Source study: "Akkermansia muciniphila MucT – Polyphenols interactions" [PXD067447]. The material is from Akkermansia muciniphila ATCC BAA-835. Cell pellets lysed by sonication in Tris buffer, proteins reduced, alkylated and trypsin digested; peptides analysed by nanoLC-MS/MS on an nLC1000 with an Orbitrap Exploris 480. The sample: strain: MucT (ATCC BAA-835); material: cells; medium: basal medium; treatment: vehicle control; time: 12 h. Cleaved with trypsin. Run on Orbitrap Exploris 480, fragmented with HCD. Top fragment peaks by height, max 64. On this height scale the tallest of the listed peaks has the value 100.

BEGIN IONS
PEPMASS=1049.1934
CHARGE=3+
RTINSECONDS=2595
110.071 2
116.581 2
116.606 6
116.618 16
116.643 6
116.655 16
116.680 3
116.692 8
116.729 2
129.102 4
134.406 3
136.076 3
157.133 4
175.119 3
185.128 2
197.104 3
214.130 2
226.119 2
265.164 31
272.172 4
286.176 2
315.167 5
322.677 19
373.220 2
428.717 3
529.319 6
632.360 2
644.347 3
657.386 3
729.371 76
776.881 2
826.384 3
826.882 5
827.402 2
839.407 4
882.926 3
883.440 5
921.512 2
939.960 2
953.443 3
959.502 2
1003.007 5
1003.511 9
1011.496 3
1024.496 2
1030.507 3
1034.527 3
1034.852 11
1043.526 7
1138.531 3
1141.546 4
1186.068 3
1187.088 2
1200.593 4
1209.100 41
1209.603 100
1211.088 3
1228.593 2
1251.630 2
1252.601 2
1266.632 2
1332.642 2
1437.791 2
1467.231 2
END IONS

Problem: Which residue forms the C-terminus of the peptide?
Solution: Arginine, symbol R.

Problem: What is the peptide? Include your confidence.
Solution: GRVGLMDPWESPYYIILNANPDDRTPR
Conf.: very high, 99%

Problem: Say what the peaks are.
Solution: 1209.603 -> y20 2+ isotope, 729.371 -> b7, 1209.100 -> y20 2+, 265.164 -> y4 2+, 322.677 -> y5 2+, 1003.511 -> y17 2+ isotope, 529.319 -> y4, 1003.007 -> y17 2+, 826.882 -> b14 2+ isotope, 1141.546 -> b10, 1200.593 -> y20-NH3 2+, 272.172 -> y2, 839.407 -> y7-NH3, 1138.531 -> y10-NH3, 428.717 -> y7 2+, 882.926 -> b15 2+, 644.347 -> y5, 826.384 -> b14 2+, 136.076 -> imm. Y, 197.104 -> b2-NH3, 175.119 -> y1, 953.443 -> y8-NH3, 214.130 -> b2, 959.502 -> y16 2+, 373.220 -> y3